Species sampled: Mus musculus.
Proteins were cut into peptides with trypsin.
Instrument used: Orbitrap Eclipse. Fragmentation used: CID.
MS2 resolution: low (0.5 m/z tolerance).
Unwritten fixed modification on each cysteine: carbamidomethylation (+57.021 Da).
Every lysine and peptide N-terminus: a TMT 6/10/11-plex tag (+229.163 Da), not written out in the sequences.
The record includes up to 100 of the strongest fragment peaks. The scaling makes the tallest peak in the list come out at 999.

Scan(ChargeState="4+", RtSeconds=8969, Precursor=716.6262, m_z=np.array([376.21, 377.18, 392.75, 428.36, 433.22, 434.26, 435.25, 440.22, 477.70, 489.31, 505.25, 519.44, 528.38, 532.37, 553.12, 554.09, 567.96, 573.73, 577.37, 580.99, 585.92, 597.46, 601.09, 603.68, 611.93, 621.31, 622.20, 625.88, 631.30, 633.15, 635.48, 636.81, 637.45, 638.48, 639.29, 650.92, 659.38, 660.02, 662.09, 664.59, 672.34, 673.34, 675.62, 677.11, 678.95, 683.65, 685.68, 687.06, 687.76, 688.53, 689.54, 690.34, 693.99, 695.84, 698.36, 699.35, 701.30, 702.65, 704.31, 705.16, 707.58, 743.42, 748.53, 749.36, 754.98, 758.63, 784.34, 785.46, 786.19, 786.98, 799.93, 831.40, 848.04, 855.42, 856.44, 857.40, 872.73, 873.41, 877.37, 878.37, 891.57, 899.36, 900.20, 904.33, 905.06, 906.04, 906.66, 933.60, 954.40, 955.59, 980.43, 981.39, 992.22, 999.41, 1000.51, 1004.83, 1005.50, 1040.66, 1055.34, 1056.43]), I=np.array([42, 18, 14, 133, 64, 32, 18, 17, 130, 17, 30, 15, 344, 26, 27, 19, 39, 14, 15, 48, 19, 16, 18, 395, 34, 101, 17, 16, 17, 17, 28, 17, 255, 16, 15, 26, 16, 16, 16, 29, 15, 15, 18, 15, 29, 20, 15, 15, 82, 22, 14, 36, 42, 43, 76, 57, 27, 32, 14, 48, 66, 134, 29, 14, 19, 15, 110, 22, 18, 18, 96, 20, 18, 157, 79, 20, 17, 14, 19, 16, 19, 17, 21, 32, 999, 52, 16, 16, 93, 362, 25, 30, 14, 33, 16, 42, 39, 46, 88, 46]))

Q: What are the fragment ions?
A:
678.95,y11++
743.42,y12++
799.93,y13++
905.06,y15++
603.68,y15+++
955.59,y16++
637.45,y16+++
1040.66,y18++
784.34,b4
855.42,b5
428.36,b5++
954.40,b6
477.70,b6++
528.38,b7++
621.31,b3 or y5-H2O
785.46,b4 isotope

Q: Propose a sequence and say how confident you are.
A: DYIYAVTPLLEDALM[+15.9949]DRDLVHR, very high

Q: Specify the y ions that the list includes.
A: y11, y12, y13, y15, y16 and y18.